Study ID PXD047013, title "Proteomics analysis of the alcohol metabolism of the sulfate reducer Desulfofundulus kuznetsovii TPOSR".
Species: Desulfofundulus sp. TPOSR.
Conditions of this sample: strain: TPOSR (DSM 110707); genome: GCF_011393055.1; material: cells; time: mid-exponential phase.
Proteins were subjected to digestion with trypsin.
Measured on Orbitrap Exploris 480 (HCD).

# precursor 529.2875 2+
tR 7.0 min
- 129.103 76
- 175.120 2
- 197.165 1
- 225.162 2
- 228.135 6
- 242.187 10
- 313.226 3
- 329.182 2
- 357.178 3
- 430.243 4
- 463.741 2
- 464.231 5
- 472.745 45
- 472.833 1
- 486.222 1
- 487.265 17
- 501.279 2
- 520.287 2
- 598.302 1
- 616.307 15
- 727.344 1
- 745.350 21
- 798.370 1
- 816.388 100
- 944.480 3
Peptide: IKAEEGPASR (99%)
Mods: none
Calculated monoisotopic mass: 1056.5564 Da
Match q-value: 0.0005
Precursor neutral mass: 1056.560 Da
Residues the ladder does not order: P7-S9
Matched peaks: y_1+ = 175.120, b_2-NH3+ = 225.162, b_2+ = 242.187, b_3+ = 313.226, internal-KAE = 329.182, y_4+ = 430.243, y_9-H2O++ = 463.741, y_9-NH3++ = 464.231, y_9++ = 472.745, y_5+ = 487.265, parent-H2O++ = 520.287, y_6-H2O+ = 598.302, y_6+ = 616.307, y_7-H2O+ = 727.344, y_7+ = 745.350, y_8-H2O+ = 798.370, y_8+ = 816.388, y_9+ = 944.480